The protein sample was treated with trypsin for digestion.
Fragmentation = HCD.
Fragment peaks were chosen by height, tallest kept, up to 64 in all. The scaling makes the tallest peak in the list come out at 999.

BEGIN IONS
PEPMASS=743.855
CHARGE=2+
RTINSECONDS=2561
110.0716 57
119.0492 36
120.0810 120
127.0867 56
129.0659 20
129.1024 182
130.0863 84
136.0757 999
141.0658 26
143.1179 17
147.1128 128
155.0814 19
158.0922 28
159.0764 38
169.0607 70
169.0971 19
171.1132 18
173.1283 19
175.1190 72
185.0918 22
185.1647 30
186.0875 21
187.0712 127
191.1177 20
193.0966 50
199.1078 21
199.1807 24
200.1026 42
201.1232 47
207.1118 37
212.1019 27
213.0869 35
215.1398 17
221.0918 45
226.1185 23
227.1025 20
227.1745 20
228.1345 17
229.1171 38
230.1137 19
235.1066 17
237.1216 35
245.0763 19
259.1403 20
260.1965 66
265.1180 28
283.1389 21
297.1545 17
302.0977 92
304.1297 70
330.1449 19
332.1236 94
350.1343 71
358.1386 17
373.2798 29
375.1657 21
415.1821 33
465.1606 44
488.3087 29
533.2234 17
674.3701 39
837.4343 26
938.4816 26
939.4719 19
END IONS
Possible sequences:
1) EGYAQTYGEDLLK	99%
Mods: none
Monoisotopic mass: 1485.6987 Da
Matched intensity: 73%
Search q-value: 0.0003
Observed mass: 1485.695 Da
Order taken from the database: E1-G2, A4-Q5, G8-E9
Marked peaks: 147.11 [y1 +K], 260.20 [y2 +L], 373.28 [y3 +L], 488.31 [y4 +D], 674.37 [y6 +GE], 837.43 [y7 +Y], 938.48 [y8 +T], 187.07 [b2 +EG], 350.13 [b3 +Y], 129.10 [y1-18], 130.09 [y1-17], 169.06 [b2-18], 332.12 [b3-18], 159.08 [a2], 193.10 [int GY-28], 199.18 [int LL-28], 200.10 [int AQ], 201.12 [int DL-28], 207.11 [int YA-28], 212.10 [int QT-18], 221.09 [int GY], 227.17 [int LL], 229.12 [int DL], 230.11 [int QT], 235.11 [int YA], 237.12 [int TY-28], 245.08 [int ED], 265.12 [int TY], 302.10 [int GED], 415.18 [int GEDL], 465.16 [int YGED], 136.08 [imm Y]